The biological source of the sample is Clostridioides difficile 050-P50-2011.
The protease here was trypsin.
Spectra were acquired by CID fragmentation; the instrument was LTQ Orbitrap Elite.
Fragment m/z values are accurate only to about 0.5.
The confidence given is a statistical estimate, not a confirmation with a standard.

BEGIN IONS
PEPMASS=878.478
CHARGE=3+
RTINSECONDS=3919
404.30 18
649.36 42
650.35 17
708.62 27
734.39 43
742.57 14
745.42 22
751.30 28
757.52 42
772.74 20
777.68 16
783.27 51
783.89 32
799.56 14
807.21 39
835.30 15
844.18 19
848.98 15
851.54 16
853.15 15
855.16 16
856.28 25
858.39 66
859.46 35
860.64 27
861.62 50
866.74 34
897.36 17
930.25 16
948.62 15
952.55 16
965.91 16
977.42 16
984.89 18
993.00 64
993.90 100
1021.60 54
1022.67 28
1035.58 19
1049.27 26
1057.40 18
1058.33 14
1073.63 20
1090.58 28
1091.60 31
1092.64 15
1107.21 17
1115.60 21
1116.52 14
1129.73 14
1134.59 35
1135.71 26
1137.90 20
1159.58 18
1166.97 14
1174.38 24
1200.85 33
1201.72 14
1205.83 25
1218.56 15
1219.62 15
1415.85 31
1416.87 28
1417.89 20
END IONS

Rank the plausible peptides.
ATNPHQPGSSIKPLAIYTPAIDTLK
Confidence in the match: high
Lower-ranked matches: -

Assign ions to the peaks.
757.52 -> y7; 858.39 -> y8; 1021.60 -> y9; 1134.59 -> y10; 1205.83 -> y11; 1415.85 -> y13; 708.62 -> y13++; 772.74 -> y14++; 993.00 -> y19++; 1057.40 -> y20++; 1174.38 -> y22++; 783.27 -> y22+++; 855.16 -> y24+++; 649.36 -> b6; 977.42 -> b10; 1090.58 -> b11; 1218.56 -> b12; 807.21 -> b16++; 930.25 -> b18-H2O++; 650.35 -> b6 iso1; 859.46 -> y8 iso1; 1022.67 -> y9 iso1; 1135.71 -> y10 iso1; 1416.87 -> y13 iso1

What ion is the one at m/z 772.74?
The peak at m/z 772.74 is y14++: the last 14 residues (KPLAIYTPAIDTLK), charge 2+.

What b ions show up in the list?
b6, b10, b11, b12 and b16.

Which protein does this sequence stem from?
Penicillin-binding protein 1A (ponA, A0AB74QBZ6), residues 479 to 503; it is shared, with other genes numbering 3.

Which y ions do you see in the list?
y7, y8, y9, y10, y11, y13, y14, y19, y20, y22 and y24.